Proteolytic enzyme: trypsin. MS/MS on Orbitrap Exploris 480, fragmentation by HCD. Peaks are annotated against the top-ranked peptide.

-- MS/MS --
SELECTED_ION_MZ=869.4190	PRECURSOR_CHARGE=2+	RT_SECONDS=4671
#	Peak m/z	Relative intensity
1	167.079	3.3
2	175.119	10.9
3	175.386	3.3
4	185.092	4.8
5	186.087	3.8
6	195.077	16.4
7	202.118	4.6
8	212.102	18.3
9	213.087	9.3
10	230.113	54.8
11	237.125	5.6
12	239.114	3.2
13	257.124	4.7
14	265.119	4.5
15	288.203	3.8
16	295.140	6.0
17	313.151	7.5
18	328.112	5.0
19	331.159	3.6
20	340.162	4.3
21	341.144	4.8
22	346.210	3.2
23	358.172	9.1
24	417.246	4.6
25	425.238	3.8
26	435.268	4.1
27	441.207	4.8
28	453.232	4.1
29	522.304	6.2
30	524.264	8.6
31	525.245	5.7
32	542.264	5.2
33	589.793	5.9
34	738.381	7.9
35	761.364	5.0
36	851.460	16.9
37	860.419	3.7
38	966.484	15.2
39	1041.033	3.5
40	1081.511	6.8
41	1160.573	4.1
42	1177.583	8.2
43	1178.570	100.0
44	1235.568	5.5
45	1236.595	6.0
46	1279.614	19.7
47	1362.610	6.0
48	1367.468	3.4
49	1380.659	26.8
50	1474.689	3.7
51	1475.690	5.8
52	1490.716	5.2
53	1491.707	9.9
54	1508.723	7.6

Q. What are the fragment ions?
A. {"175.119": "y1", "202.118": "a2", "212.102": "b2-H2O", "213.087": "b2-NH3", "230.113": "b2", "257.124": "QQ internal", "288.203": "y2", "313.151": "QTT-H2O internal", "328.112": "PDD internal", "331.159": "QTT internal", "340.162": "b3-H2O", "341.144": "b3-NH3", "358.172": "b3", "435.268": "y3", "441.207": "b4-H2O", "522.304": "y4", "589.793": "y10^2", "738.381": "y6", "851.460": "y7", "860.419": "prec-H2O^2", "966.484": "y8", "1081.511": "y9", "1178.570": "y10", "1279.614": "y11", "1380.659": "y12", "1490.716": "y13-H2O", "1491.707": "y13-NH3", "1508.723": "y13"}

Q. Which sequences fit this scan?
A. TQQTTPDDLSQ(deam)SFIR
Estimated confidence: high, 95%

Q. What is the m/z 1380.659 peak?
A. m/z 1380.659 is due to y12, that is, the last 12 residues (TTPDDLSQSFIR), charge 1+.

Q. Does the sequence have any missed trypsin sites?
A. No, none.